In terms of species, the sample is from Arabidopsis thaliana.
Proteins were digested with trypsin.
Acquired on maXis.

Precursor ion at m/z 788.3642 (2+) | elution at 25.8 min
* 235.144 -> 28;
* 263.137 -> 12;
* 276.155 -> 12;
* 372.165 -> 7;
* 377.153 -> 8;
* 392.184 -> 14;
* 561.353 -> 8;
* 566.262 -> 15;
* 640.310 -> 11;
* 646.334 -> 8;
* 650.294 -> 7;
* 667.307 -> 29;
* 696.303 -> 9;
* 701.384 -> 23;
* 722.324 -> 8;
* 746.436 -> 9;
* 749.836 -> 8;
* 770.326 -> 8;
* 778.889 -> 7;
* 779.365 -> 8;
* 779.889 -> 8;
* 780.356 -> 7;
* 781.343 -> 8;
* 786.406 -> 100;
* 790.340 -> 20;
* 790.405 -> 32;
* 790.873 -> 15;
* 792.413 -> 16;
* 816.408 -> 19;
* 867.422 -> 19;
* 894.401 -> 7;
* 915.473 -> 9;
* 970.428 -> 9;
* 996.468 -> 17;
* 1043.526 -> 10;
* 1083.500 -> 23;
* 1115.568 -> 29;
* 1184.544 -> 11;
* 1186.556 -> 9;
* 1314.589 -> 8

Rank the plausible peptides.
YVETSESLTGTM(ox)NK, firm, 99%

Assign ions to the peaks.
566.262 y_5, 667.307 y_6, 867.422 y_8, 996.468 y_9, 1083.500 y_10, 1184.544 y_11, 263.137 b_2, 392.184 b_3, 235.144 a_2, 779.365 precursor-H2O 2+

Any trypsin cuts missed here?
Zero missed sites.

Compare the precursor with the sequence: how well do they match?
Since the calculated m/z is 788.3640, the error works out to +0.3 ppm.

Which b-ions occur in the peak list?
b2 and b3.

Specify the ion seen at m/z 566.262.
You are looking at y_5 at m/z 566.262, which corresponds to the last 5 residues (GTMNK), charge 1+.